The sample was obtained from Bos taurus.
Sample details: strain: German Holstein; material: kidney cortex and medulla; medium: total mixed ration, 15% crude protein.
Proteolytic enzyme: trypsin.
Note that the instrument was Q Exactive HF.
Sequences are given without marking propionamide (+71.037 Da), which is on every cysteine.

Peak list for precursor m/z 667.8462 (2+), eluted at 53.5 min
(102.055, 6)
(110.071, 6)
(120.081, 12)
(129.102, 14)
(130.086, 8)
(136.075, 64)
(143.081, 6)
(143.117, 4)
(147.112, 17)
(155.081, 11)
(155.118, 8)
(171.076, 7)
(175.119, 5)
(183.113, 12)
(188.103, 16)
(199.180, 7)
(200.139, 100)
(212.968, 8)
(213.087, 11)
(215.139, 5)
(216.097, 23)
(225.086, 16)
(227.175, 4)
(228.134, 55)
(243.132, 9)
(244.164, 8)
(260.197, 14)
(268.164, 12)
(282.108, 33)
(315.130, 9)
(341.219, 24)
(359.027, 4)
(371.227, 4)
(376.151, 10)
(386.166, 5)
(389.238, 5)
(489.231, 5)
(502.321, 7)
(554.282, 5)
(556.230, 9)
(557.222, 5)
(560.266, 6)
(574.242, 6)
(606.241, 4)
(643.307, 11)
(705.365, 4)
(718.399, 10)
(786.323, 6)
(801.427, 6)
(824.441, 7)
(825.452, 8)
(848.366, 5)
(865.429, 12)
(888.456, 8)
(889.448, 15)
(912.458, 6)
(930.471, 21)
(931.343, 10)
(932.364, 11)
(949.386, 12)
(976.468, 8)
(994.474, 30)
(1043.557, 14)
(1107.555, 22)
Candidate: NLIEM(+15.99)SELEIK, very high, 99%
PTMs: oxidation on M5
Chemical formula: C57H99N13O21S
Monoisotopic mass: 1333.6799 Da
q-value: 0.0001
Measured neutral mass: 1333.678 Da
What each peak is:
imm E	102.055
y1-H2O	129.102
y1-NH3	130.086
y1	147.112
a2	200.139
b2	228.134
y2	260.197
b3	341.219
y3-H2O	371.227
y3	389.238
y8-NH3++	489.231
y4	502.321
y9++	554.282
y6	718.399
y7-CH4SO	801.427
y7	865.429
y8-CH4SO	930.471
y8-H2O	976.468
y8	994.474
y9-CH4SO	1043.557
y9	1107.555